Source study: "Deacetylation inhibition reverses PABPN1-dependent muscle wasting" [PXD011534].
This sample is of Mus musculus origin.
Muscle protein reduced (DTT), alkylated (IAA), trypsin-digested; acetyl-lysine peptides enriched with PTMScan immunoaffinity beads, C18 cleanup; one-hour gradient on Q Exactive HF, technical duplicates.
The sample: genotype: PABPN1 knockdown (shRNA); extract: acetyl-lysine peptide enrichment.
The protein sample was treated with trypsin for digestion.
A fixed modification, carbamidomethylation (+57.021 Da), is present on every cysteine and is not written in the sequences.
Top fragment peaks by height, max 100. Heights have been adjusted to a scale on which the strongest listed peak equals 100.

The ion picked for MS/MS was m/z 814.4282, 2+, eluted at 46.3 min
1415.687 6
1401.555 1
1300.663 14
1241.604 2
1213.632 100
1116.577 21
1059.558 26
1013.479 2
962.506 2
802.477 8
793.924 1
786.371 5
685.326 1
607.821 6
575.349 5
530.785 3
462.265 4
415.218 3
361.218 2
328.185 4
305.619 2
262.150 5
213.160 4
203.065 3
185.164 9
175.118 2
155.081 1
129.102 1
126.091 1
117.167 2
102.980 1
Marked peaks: y(1) +R 175.118, y(2) +S 262.150, y(3) +V 361.218, y(4) +T 462.265, y(5) +L 575.349, y(7) +GK[Acetyl] 802.477, y(8) +C 962.506, y(9) +P 1059.558, y(10) +G 1116.577, y(11) +P 1213.632, y(12) +S 1300.663, y(13) +D 1415.687, b(2) +VL 213.160, b(3) +D 328.185, b(4) +S 415.218, a(2) 185.164, internal PG 155.081, internal DS 203.065, K(ac)-NH3 immonium 126.091
Best candidate: VLDSPGPCGK[Acetyl]LTVSR (confident)
Calculated monoisotopic mass: 1626.8399 Da | Mass error: +1.2 ppm | Intensity explained: 89% | Bond coverage: 12 of 14 | From protein: Titin (Ttn, A2ASS6) | Residues whose order the peaks leave open: V1-L2, G9-K10